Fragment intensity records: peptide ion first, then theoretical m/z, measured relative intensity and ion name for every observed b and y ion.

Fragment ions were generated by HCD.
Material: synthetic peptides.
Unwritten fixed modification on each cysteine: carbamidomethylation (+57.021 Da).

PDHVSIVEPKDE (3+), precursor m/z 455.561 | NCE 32
148.060 24 y1
213.087 2 b2
225.111 2 b4++
244.621 9 y4++
263.087 4 y2
268.627 25 b5++
325.169 4 b6++
350.146 33 b3
391.182 22 y3
449.214 19 b4
488.235 100 y4
536.246 41 b5
617.278 13 y5
649.330 22 b6
716.346 9 y6
748.399 7 b7

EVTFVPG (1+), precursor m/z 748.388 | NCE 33
173.092 53 y2
229.118 53 b2
272.160 12 y3
330.166 100 b3
477.234 80 b4
576.303 15 b5

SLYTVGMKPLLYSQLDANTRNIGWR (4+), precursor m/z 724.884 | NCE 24
201.123 38 b2
544.291 12 y9++
601.805 38 y10++
658.347 50 y11++
722.376 38 y12++
765.892 50 y13++
778.411 88 y20+++
811.434 50 y21+++
845.116 75 y22+++
846.112 62 b23+++
847.424 50 y14++
899.471 100 y23+++
1009.034 38 y17++
1203.681 12 b11

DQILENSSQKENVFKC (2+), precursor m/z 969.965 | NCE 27
179.048 9 y1
244.093 100 b2
307.143 52 y2
357.177 79 b3
454.212 45 y3
470.261 24 b4
553.280 9 y4
599.304 15 b5
667.323 12 y5
670.817 6 y11++
693.828 12 b12++
713.346 3 b6
735.338 9 y12++
743.363 15 b13++
791.880 30 y13++
796.366 12 y6
800.378 9 b7
816.897 6 b14++
848.422 21 y14++
880.944 6 b15++
887.411 6 b8
912.451 18 y15++
924.461 15 y7
1052.519 6 y8
1139.551 12 y9
1226.583 15 y10
1272.607 9 b11
1340.626 27 y11
1386.650 9 b12
1469.669 27 y12
1485.718 27 b13
1582.753 21 y13
1632.786 15 b14

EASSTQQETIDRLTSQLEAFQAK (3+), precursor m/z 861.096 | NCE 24
147.113 4 y1
201.087 20 b2
218.150 6 y2
288.119 8 b3
346.208 6 y3
375.151 3 b4
476.199 3 b5
493.277 7 y4
511.269 4 y9++
561.793 4 y10++
564.314 16 y5
604.257 4 b6
673.813 3 b12++
693.357 28 y6
696.386 12 y12++
732.316 3 b7
753.899 25 y13++
780.879 5 b14++
806.441 18 y7
810.441 22 y14++
824.395 2 b15++
860.965 100 y15++
888.424 4 b16++
925.486 56 y16++
934.499 10 y8
944.966 2 b17++
962.406 1 b9
989.516 78 y17++
1021.531 29 y9
1053.545 54 y18++
1104.069 38 y19++
1122.579 15 y10
1147.585 30 y20++
1190.517 5 b11
1191.101 53 y21++
1218.088 1 b22++
1226.619 2 y22++
1235.663 2 y11
1346.618 1 b12

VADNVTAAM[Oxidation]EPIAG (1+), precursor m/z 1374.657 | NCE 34
147.076 5 y2
171.113 12 b2
260.160 9 y3
286.140 11 b3
357.213 100 y4
400.183 70 b4
486.256 11 y5
499.251 40 b5
600.299 16 b6
633.291 6 y6
671.336 29 b7
704.328 4 y7
742.373 31 b8
889.408 13 b9
1018.451 7 b10

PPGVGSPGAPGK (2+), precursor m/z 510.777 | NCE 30
147.113 14 y1
195.113 3 b2
204.134 11 y2
252.134 3 b3
301.187 100 y3
351.203 11 b4
372.224 4 y4
408.224 3 b5
462.251 90 y11++
495.256 9 b6
526.298 17 y6
613.330 3 y7
649.330 8 b8
670.352 20 y8
720.367 66 b9
769.420 6 y9
826.442 21 y10
874.442 6 b11
923.495 30 y11

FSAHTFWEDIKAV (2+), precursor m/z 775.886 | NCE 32
118.086 6 y1
189.123 12 y2
317.218 40 y3
430.302 10 y4
443.204 24 b4
544.251 36 b5
561.238 16 b9++
681.828 7 b11++
691.320 23 b6
717.346 28 b12++
860.451 7 y7
877.399 15 b7
1006.442 14 b8
1007.520 7 y8
1108.567 7 y9
1121.469 100 b9
1234.553 44 b10

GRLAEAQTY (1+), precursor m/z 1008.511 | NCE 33
214.130 25 b2
283.129 18 y2
327.214 17 b3
398.251 16 b4
527.294 100 b5
598.331 21 b6
726.389 23 b7
827.437 33 b8